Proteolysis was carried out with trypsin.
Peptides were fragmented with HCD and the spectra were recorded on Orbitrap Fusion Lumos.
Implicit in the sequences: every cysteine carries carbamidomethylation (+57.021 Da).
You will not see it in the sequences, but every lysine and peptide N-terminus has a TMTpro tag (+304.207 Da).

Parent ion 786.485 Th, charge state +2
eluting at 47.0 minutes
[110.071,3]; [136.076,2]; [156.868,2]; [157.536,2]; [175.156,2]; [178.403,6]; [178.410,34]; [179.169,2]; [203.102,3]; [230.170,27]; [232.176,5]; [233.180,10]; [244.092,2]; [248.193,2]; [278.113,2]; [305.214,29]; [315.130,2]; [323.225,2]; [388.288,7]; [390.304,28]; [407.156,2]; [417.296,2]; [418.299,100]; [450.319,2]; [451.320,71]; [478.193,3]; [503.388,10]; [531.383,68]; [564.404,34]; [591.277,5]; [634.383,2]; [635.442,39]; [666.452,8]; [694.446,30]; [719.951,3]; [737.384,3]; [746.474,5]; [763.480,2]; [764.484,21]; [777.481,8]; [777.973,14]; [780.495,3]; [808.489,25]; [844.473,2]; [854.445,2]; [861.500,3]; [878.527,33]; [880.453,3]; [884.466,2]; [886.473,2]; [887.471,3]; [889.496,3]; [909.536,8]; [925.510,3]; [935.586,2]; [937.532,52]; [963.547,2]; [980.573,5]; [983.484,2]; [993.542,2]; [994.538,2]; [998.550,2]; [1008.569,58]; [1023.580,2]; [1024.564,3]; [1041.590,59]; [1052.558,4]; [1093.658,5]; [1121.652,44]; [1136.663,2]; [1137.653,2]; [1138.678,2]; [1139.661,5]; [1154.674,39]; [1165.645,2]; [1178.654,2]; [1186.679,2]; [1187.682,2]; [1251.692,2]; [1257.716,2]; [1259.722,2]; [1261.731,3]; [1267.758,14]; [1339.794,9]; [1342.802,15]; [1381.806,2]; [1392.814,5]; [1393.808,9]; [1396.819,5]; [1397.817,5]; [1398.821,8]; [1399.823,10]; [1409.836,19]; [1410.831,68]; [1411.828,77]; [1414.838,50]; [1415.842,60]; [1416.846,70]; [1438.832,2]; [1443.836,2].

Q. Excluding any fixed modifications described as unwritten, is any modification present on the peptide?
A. No, there is none to report.

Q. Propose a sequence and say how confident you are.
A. LIYNEALK [0.99]

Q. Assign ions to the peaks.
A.
b1 418.30
y1 451.32
b2 531.38
y6 1041.59
b6 1008.57
b5 937.53
b7 1121.65
y7 1154.67
y3 635.44
y2 564.40
y5 878.53
b3 694.45
cleaved tag 305.21
a1 390.30
b4 808.49
y4 764.48
parent-NH3^2 777.97
a2 503.39
a5 909.54
a3 666.45
parent-H2O^2 777.48
y4-H2O 746.47
a6 980.57
a7 1093.66
YNEA internal 478.19
y5-NH3 861.50
y6-NH3 1024.56
a4 780.50
y6-H2O 1023.58
y7-NH3 1137.65
immonium Y 136.08
NEA internal 315.13
NE internal 244.09
y7-H2O 1136.66
YN internal 278.11
YNE internal 407.16